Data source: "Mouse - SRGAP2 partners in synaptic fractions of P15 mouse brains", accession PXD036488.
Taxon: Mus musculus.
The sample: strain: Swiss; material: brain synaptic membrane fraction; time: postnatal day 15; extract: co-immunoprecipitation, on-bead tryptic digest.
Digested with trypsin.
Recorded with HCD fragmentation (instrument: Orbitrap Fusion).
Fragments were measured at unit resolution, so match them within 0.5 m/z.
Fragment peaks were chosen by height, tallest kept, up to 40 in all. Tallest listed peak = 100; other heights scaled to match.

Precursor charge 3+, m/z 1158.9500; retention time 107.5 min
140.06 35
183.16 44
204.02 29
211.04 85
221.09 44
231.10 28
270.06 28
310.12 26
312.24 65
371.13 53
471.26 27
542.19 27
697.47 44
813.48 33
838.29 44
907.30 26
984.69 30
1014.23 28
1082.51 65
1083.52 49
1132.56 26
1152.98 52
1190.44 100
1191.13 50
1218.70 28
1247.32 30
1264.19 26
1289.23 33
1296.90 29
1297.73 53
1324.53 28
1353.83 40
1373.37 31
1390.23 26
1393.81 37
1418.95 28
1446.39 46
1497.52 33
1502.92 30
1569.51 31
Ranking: {"QLEVINAIVDPSLNLDLLMGNRAPSGSGQPGLGK picked at isotope +1": 0.30, "QLEVINAIVDPSLN[Deamidated]LDLLMGNRAPSGSGQPGLGK": 0.05, "QLEVINAIVDPSLNLDLLMGN[Deamidated]RAPSGSGQPGLGK": 0.05}
Fragment assignments, taking the likeliest candidate:
  204.02 y2
  371.13 b3
  471.26 y5
  697.47 b6
  984.69 y11 or y20^2
  1132.56 b21^2 or y23-18^2
  1152.98 prec-18^3
  1190.44 y24^2
  1353.83 y27^2
  1446.39 y29^2